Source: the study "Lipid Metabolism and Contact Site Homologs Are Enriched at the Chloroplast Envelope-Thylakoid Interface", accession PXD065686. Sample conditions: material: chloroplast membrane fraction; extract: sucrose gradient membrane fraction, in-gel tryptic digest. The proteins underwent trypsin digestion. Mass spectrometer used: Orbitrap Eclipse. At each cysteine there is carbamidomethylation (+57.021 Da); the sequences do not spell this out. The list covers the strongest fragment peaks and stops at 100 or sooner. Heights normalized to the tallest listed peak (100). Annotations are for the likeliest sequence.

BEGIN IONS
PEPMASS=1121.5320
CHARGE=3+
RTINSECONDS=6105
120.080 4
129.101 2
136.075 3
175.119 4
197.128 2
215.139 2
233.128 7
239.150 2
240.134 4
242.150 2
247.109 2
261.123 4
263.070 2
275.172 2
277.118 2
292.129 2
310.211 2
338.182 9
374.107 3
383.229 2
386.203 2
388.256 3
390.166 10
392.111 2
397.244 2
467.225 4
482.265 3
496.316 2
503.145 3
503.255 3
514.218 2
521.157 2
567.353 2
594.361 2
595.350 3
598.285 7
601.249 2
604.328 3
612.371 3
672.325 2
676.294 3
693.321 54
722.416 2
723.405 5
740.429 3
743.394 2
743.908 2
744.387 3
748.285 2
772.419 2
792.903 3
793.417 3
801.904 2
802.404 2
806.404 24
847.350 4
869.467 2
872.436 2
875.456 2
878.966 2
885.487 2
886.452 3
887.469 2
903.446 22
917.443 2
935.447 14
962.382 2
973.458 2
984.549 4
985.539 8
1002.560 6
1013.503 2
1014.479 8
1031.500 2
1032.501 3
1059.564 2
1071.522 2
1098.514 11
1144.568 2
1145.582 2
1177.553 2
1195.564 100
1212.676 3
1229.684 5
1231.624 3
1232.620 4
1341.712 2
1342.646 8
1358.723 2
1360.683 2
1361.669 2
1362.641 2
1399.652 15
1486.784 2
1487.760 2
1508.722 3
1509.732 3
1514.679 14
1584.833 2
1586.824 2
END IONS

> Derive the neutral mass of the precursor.
Neutral mass: 3361.574 Da; formula: (m/z − 1.00728) × 3.

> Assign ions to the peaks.
y1 at 175.12; y2 at 338.18; y3 at 467.23; y5 at 693.32; y6 at 806.40; y7 at 935.45; y8 at 1098.51; y9 at 1195.56; y9^2 at 598.29; y11 at 1399.65; y12 at 1514.68; b3 at 386.20; b5 at 612.37; b6 at 740.43; b8 at 1002.56; b11 at 1229.68; b12 at 1358.72; b13 at 1487.76; b13^2 at 744.39; b14^2 at 801.90; y5-17 at 676.29; y7-18 at 917.44; y9-18 at 1177.55; b2-18 at 239.15; b2-17 at 240.13; b2-18^2 at 120.08; b4-17 at 482.27; b5-18 at 594.36; b5-17 at 595.35; b6-18 at 722.42; b6-17 at 723.41; b7-18 at 885.49; b8-18 at 984.55; b8-17 at 985.54; b12-17 at 1341.71; b14-18^2 at 792.90; b17-18^2 at 973.46; int. PY-28 at 233.13; int. LQ at 242.15; int. M[Oxidation]V at 247.11; int. PY at 261.12; int. DM[Oxidation] at 263.07; int. QY at 292.13; int. PYE at 390.17; int. EDM[Oxidation] at 392.11; int. EEDM[Oxidation] at 521.16; imm. Y at 136.08; b14^2 iso1 at 802.40

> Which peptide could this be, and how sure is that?
- QKELLQYVGGIEEDM[Oxidation]VDGFPYELPEEYR: high
Probably mixed in: ITLSVTQTKPETGEVIGVFESIQPSDTDLGAK (3+, m/z 1120.92): b2 at 215.14; y3 at 275.17; y4 at 388.26; y6 at 604.33; y9 at 903.45; y10 at 1031.50; y12 at 1231.62